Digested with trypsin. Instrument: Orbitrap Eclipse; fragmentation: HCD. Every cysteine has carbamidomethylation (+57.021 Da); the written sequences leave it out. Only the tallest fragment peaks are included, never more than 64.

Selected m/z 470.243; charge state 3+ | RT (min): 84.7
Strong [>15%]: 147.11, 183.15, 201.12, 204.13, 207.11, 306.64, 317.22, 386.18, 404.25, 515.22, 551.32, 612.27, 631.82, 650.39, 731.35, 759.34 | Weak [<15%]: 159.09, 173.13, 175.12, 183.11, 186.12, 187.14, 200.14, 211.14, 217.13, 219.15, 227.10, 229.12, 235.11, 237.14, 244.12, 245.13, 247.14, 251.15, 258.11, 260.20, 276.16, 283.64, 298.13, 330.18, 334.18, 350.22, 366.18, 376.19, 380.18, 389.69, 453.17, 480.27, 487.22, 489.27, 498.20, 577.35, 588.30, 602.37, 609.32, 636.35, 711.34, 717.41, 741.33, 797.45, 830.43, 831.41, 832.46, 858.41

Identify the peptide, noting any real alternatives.
DRNEPFVFSLGK
Estimated probability: 0.99
Lower-ranked matches: none in contention

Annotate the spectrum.
- y1, 147.11
- SL-CO internal, 173.13
- SL-H2O internal, 183.11
- y2-H2O, 186.12
- SL internal, 201.12
- y2, 204.13
- FS-CO internal, 207.11
- PF-CO internal, 217.13
- FV-CO internal, 219.15
- EP internal, 227.10
- FS internal, 235.11
- PF internal, 245.13
- FV internal, 247.14
- b4++, 258.11
- y5++, 276.16
- b5-NH3++, 298.13
- b5++, 306.64
- y3, 317.22
- VFS internal, 334.18
- b6++, 380.18
- b3, 386.18
- y4, 404.25
- a4, 487.22
- b4-NH3, 498.20
- b4, 515.22
- y5, 551.32
- b5, 612.27
- b11++, 631.82
- y6, 650.39
- a6, 731.35
- b6-H2O, 741.33
- b6, 759.34
- y7, 797.45
- b7, 858.41

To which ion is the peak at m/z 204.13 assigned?
m/z 204.13 corresponds to y2, i.e. the last 2 residues (GK), charge 1+.

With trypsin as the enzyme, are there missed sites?
Missed after R2; count 1.

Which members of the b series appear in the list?
b3, b4, b5, b6, b7 and b11.